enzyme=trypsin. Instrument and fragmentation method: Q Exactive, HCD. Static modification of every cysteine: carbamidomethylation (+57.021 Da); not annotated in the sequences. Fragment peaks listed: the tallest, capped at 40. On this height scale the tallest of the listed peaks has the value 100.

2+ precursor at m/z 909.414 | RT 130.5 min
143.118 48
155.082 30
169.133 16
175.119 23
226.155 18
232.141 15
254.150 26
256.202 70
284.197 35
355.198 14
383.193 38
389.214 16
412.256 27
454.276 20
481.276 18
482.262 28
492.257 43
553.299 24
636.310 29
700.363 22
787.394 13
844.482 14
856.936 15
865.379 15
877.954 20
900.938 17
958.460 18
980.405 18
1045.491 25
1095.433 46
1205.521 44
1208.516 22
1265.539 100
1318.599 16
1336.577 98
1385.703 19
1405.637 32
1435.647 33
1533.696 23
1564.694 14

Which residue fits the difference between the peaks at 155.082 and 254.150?
Between the peaks lies a gap of 99.068, matching valine (V), for which the residue mass is 99.068.

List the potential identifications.
GPVEVAGLDDNDGSPYGR
P(correct): 90%
Next best: n/a

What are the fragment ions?
b2 155.082, y1 175.119, a3 226.155, y2 232.141, b3 254.150, a4 355.198, b4 383.193, b5 482.262, y4 492.257, b6 553.299, y6 636.310, y8 865.379, y9 980.405, y10 1095.433, y11 1208.516, y12 1265.539, y13 1336.577, y14 1435.647, y15 1564.694

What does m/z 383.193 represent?
m/z 383.193 = b4; the first 4 residues (GPVE), charge 1+.

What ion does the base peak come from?
At m/z 1265.539 the ion is y12, which denotes the last 12 residues (GLDDNDGSPYGR), charge 1+.

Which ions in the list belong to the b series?
b2, b3, b4, b5 and b6.

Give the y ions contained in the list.
y1, y2, y4, y6, y8, y9, y10, y11, y12, y13, y14 and y15.